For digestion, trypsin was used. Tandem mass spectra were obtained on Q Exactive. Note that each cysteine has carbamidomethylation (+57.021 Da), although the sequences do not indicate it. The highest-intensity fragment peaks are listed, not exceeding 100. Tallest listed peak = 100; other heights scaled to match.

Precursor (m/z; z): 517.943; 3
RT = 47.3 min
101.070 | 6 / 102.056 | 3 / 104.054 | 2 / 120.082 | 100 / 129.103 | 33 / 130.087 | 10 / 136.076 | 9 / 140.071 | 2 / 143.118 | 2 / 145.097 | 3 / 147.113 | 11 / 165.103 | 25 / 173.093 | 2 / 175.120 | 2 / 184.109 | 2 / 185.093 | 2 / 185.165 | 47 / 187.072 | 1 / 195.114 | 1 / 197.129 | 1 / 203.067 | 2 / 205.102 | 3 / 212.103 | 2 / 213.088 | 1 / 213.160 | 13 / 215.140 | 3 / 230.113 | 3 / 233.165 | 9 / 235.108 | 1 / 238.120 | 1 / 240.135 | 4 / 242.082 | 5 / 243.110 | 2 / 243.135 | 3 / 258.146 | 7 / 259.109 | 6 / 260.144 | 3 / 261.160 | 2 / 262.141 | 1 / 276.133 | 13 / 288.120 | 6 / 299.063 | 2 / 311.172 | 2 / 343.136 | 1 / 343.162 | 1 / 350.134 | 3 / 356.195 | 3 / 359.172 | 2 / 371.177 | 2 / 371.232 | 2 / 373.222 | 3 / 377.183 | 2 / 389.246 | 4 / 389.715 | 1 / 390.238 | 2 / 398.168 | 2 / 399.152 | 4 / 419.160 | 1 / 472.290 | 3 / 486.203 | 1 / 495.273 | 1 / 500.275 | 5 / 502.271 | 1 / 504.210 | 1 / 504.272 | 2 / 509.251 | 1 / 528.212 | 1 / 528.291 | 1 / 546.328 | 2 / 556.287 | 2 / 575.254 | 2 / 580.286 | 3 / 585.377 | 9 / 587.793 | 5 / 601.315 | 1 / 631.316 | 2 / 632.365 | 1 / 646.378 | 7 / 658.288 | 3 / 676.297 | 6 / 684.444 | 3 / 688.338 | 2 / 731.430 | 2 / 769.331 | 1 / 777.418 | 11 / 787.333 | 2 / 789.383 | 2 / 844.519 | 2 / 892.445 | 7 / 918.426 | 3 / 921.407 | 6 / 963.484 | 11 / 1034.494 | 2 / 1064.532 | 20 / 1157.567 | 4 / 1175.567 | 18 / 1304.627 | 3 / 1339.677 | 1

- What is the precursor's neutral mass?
  1550.807 Da, obtained as 3 × (m/z − 1.00728).

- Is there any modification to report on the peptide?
  Modifications to report: none.

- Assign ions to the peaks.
  imm Q = 101.070, imm E = 102.056, imm M = 104.054, imm F = 120.082, y1-18 = 129.103, y1-17 = 130.087, int TA-28 = 145.097, y1 = 147.113, int TA = 173.093, a2 = 185.165, int AD = 187.072, int QT-18 = 212.103, b2 = 213.160, int EL-28 = 215.140, int QT = 230.113, int LF-28 = 233.165, int EL = 243.135, y2-18 = 258.146, int MK = 260.144, int LF = 261.160, int FQ = 276.133, int TAD = 288.120, int FQT-18 = 359.172, y3-18 = 371.232, int FQT = 377.183, int TADM = 419.160, y4-18 = 500.275, int MKEL = 502.271, int DMKE = 504.210, y10-18^2 = 587.793, y5 = 646.378, y6 = 777.418, y7 = 892.445, y8 = 963.484, y9 = 1064.532, y10-17 = 1175.567

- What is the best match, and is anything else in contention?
  VLFQTADMKELEK, 0.99

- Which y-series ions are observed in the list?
  y1, y5, y6, y7, y8 and y9.

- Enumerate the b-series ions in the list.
  b2.